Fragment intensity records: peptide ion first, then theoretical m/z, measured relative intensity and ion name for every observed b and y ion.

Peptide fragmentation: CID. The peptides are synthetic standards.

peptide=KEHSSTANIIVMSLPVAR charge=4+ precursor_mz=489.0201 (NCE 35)
161.42|2 b4(3+);
173.12|13 y3(2+);
175.12|32 y1;
190.43|5 b5(3+);
198.11|4 b3(2+);
221.64|138 y4(2+);
224.11|1 b6(3+);
246.16|32 y2;
258.14|12 b2;
278.18|16 y5(2+);
285.14|6 b5(2+);
321.70|9 y6(2+);
323.50|7 b9(3+);
335.66|15 b6(2+);
345.22|32 y3;
361.19|99 b10(3+);
371.18|32 b7(2+);
387.22|91 y7(2+);
394.22|105 b11(3+);
395.20|17 b3;
428.20|64 b8(2+);
436.75|101 y8(2+);
442.28|999 y4;
466.91|137 b13(3+);
482.24|10 b4;
493.30|11 y9(2+);
504.60|178 b14(3+);
541.29|317 b10(2+);
549.84|35 y10(2+);
555.36|78 y5;
569.27|23 b5;
590.82|236 b11(2+);
606.86|27 y11(2+);
608.99|67 y17(3+);
642.38|151 y12(2+);
642.39|151 y6;
656.34|127 b12(2+);
670.32|20 b6;
692.90|32 y13(2+);
699.86|459 b13(2+);
736.42|8 y14(2+);
741.35|10 b7;
756.40|139 b14(2+);
773.43|60 y7;
848.46|6 y16(2+);
854.46|20 b16(2+);
855.40|13 b8;
872.50|40 y8;
968.48|3 b9;
1081.56|3 b10;
1180.63|1 b11

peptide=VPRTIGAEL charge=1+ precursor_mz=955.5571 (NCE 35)
353.23|68 b3;
389.20|6 y4;
454.28|66 b4;
502.29|16 y5;
567.36|52 b5;
603.33|20 y6;
624.38|45 b6;
695.42|142 b7;
759.44|754 y7;
824.46|999 b8;
856.49|95 y8

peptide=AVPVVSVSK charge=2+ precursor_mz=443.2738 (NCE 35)
147.11|1 y1;
171.11|45 b2;
234.14|1 y2;
268.17|1 b3;
333.21|1 y3;
358.22|999 y7(2+);
367.23|2 b4;
407.76|1 y8(2+);
420.25|3 y4;
466.30|3 b5;
519.31|4 y5;
553.33|1 b6;
618.38|1 y6;
652.40|1 b7;
715.43|196 y7;
739.43|1 b8

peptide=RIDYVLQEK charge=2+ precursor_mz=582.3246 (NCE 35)
259.15|36 y4(2+);
270.19|29 b2;
276.16|175 y2;
308.69|2 y5(2+);
324.18|42 b5(2+);
380.72|49 b6(2+);
385.22|637 b3;
390.22|1 y6(2+);
404.21|82 y3;
444.75|15 b7(2+);
447.73|1 y7(2+);
504.27|8 y8(2+);
509.27|45 b8(2+);
517.30|252 y4;
548.28|184 b4;
616.37|56 y5;
647.35|862 b5;
760.44|940 b6;
779.43|648 y6;
888.49|999 b7;
894.46|63 y7;
1007.54|71 y8;
1017.54|683 b8

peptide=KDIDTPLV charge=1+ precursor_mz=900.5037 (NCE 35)
244.13|1 b2;
328.22|9 y3;
357.21|110 b3;
429.27|7 y4;
472.24|10 b4;
544.30|6 y5;
573.29|18 b5;
657.38|9 y6;
670.34|610 b6;
772.41|28 y7;
783.42|999 b7

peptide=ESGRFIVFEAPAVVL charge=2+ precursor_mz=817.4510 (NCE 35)
231.17|6 y2;
274.10|1 b3;
330.24|13 y3;
395.22|4 b7(2+);
401.28|7 y4;
430.20|10 b4;
498.33|228 y5;
533.27|5 b9(2+);
569.37|166 y6;
577.27|10 b5;
617.32|39 b11(2+);
652.84|247 b12(2+);
690.36|84 b6;
698.41|42 y7;
702.37|999 b13(2+);
709.41|28 y13(2+);
751.90|606 b14(2+);
789.43|520 b7;
845.48|126 y8;
936.49|103 b8;
944.55|56 y9;
1057.63|20 y10;
1065.54|245 b9;
1136.57|399 b10;
1204.70|9 y11;
1233.63|6 b11;
1304.66|49 b12;
1360.80|3 y12;
1403.73|108 b13;
1417.82|2 y13;
1502.80|4 b14

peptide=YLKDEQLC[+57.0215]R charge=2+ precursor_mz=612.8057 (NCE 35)
175.12|9 y1;
260.64|1 b4(2+);
277.15|37 b2;
325.16|1 b5(2+);
335.15|60 y2;
353.17|2 y5(2+);
389.19|1 b6(2+);
405.25|18 b3;
410.68|1 y6(2+);
448.23|74 y3;
474.73|999 y7(2+);
520.28|121 b4;
525.75|3 b8(2+);
531.27|239 y8(2+);
576.29|139 y4;
649.32|45 b5;
705.33|274 y5;
777.38|24 b6;
820.36|733 y6;
890.46|30 b7;
948.46|355 y7;
1050.49|35 b8;
1061.54|11 y8

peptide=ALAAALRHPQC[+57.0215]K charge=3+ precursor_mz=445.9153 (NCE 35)
147.11|1 y1;
154.08|1 y2(2+);
185.13|73 b2;
256.17|25 b3;
266.63|29 y4(2+);
307.14|2 y2;
327.20|7 b4;
335.16|3 y5(2+);
398.24|4 b5;
402.75|22 b8(2+);
413.21|9 y6(2+);
435.20|4 y3;
451.27|1 b9(2+);
469.75|24 y7(2+);
505.27|52 y8(2+);
511.32|2 b6;
515.30|3 b10(2+);
532.25|30 y4;
540.79|115 y9(2+);
576.31|999 y10(2+);
595.32|7 b11(2+);
632.85|29 y11(2+);
667.42|5 b7;
669.31|4 y5;
804.48|11 b8;
825.41|1 y6;
938.50|1 y7

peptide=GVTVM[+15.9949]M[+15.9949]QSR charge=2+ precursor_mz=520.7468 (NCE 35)
157.10|22 b2;
175.12|67 y1;
258.14|46 b3;
262.15|79 y2;
342.64|17 y5(2+);
357.21|53 b4;
390.21|35 y3;
392.18|75 y6(2+);
442.70|999 y7(2+);
492.24|76 y8(2+);
504.25|145 b5;
537.24|111 y4;
651.28|68 b6;
684.28|295 y5;
779.34|82 b7;
783.35|149 y6;
866.37|90 b8;
884.40|141 y7

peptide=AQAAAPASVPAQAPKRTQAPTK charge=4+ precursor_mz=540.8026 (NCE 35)
173.11|12 y3(2+);
200.10|281 b2;
248.16|17 y2;
267.82|17 y7(3+);
271.14|202 b3;
323.18|17 y6(2+);
342.18|106 b4;
345.21|18 y3;
366.55|32 y10(3+);
401.23|21 y7(2+);
409.24|25 y11(3+);
413.21|304 b5;
416.25|32 y4;
465.27|353 y13(3+);
465.28|353 y8(2+);
498.29|244 y14(3+);
510.27|126 b6;
513.81|162 y9(2+);
527.30|541 y15(3+);
544.31|8 y5;
549.32|32 y10(2+);
581.30|40 b7;
582.32|66 b18(3+);
606.00|100 b19(3+);
613.35|90 y11(2+);
630.69|463 y19(3+);
638.35|128 b20(3+);
645.36|132 y6;
648.87|122 y12(2+);
668.34|196 b8;
680.37|111 b15(2+);
697.40|999 y13(2+);
746.93|201 y14(2+);
758.42|28 b16(2+);
767.40|60 b9;
790.45|128 y15(2+);
801.46|7 y7;
864.46|8 b10;
874.49|302 y17(2+);
908.49|7 b19(2+);
910.01|47 y18(2+);
935.49|14 b11;
945.53|3 y19(2+);
957.02|3 b20(2+);
981.05|2 y20(2+);
1026.61|4 y9;
1097.64|1 y10

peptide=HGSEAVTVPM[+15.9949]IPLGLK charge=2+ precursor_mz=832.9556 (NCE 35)
260.20|9 y2;
317.22|24 y3;
391.20|6 b8(2+);
411.16|28 b4;
430.30|19 y4;
442.77|18 y8(2+);
482.20|96 b5;
492.30|9 y9(2+);
513.24|4 b10(2+);
527.36|194 y5;
569.78|27 b11(2+);
581.27|268 b6;
592.36|11 y11(2+);
618.31|16 b12(2+);
640.44|52 y6;
674.85|29 b13(2+);
682.32|152 b7;
692.40|19 y13(2+);
703.36|52 b14(2+);
759.90|46 b15(2+);
764.43|83 y15(2+);
781.38|676 b8;
787.47|75 y7;
884.53|999 y8;
983.60|135 y9;
1025.47|23 b10;
1084.64|421 y10;
1138.56|162 b11;
1183.71|169 y11;
1235.61|9 b12;
1254.75|73 y12;
1348.69|25 b13;
1383.79|38 y13;
1405.71|18 b14;
1470.82|112 y14;
1518.80|41 b15;
1527.85|36 y15